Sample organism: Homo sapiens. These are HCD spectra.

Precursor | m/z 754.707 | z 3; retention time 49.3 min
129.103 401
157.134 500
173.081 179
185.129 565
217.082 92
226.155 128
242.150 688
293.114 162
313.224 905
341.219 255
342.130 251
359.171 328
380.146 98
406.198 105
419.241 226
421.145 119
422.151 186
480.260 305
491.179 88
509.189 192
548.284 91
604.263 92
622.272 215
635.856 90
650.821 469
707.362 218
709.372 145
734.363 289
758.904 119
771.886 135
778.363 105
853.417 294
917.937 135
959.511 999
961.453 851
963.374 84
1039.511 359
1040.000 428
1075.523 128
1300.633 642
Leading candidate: LAGVSEYELPEDPKWEFPR, confident, 99%
Theoretical neutral mass: 2261.1004 Da
Share of listed intensity explained: 77%
Bond coverage: 12 of 18
Protein match: Fibroblast growth factor receptor 2 (FGFR2, P21802)
Organism: Homo sapiens
Matched peaks: 157.13 [a2] | 185.13 [b2] | 217.08 [int SE] | 226.16 [int PK] | 242.15 [b3] | 293.11 [int EY] | 313.22 [a4] | 341.22 [b4] | 342.13 [int PED] | 359.17 [y5-NH3²⁺] | 380.15 [int SEY] | 406.20 [int YEL] | 419.24 [y3] | 480.26 [y7²⁺] | 509.19 [int SEYE] | 548.28 [y4] | 650.82 [y10²⁺] | 707.36 [y11²⁺] | 734.36 [y5] | 771.89 [y12²⁺] | 853.42 [y13²⁺] | 917.94 [y14²⁺] | 959.51 [y7] | 961.45 [y15²⁺] | 1300.63 [y10]